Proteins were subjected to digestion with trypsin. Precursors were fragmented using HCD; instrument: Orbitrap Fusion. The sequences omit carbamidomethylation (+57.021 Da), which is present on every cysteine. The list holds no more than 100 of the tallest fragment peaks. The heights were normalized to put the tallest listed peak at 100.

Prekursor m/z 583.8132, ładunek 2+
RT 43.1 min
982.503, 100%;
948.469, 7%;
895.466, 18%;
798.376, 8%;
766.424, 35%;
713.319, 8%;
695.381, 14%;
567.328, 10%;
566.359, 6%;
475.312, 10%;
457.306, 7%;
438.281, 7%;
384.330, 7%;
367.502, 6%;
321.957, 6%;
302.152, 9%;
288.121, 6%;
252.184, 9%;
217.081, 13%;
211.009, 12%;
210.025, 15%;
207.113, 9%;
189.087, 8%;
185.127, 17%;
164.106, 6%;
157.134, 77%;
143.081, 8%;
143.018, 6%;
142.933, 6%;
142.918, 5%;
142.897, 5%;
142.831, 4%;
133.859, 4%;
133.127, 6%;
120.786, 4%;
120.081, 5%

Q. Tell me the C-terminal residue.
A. K, that is, lysine.

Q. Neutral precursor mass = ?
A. Taking the proton mass 1.00728 off the m/z and then multiplying by 2 gives 1165.612 Da.

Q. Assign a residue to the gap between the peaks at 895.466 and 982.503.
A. Measured gap 87.037 versus residue mass 87.032: a match to serine (S).

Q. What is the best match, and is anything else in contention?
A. AISEAQESVTK[Label:2H(4)]
P(correct): 99%
Competing matches: none in contention

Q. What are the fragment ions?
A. 133.127 (y1-H2O) | 157.134 (a2) | 185.127 (b2) | 189.087 (SE-CO internal) | 217.081 (SE internal) | 252.184 (y2) | 288.121 (SEA internal) | 438.281 (y4) | 567.328 (y5) | 695.381 (y6) | 766.424 (y7) | 798.376 (b8-H2O) | 895.466 (y8) | 982.503 (y9)